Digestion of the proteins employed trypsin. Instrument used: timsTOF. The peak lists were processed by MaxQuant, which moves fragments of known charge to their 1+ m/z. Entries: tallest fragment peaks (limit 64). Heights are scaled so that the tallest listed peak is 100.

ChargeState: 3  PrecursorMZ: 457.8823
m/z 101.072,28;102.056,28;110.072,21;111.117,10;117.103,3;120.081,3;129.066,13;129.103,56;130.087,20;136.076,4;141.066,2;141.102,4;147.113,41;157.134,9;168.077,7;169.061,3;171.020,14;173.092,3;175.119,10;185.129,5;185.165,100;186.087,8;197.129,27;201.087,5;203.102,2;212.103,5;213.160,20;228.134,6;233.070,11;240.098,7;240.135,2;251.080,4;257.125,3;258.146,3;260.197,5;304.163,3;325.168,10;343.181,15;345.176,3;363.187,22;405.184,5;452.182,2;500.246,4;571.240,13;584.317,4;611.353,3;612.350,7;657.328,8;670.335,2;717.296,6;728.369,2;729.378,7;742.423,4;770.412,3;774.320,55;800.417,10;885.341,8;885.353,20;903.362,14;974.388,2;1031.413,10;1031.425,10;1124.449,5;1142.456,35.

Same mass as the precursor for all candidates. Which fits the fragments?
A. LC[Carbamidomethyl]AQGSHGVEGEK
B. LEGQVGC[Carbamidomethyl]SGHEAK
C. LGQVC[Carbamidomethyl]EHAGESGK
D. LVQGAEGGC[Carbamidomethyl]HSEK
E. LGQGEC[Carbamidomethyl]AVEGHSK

It's D: LVQGAEGGC[Carbamidomethyl]HSEK.

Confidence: 99%
Labelled peaks: y1 147.113, y3 363.187, y4 500.246, y6 717.296, y7 774.320, y8 903.362, y8(2+) 452.182, y9 974.388, y10 1031.425, b2 213.160, y1-18 129.103, y1-17 130.087, y2-18 258.146, y3-18 345.176, y3-18(2+) 173.092, y8-18 885.353, y11-17 1142.456, y11-18(2+) 571.240, a2 185.165, internal-GA 129.066, internal-QG 186.087, internal-AE 201.087, internal-VQ 228.134, internal-QGA 257.125, imm(Q) 101.072, imm(E) 102.056, imm(H) 110.072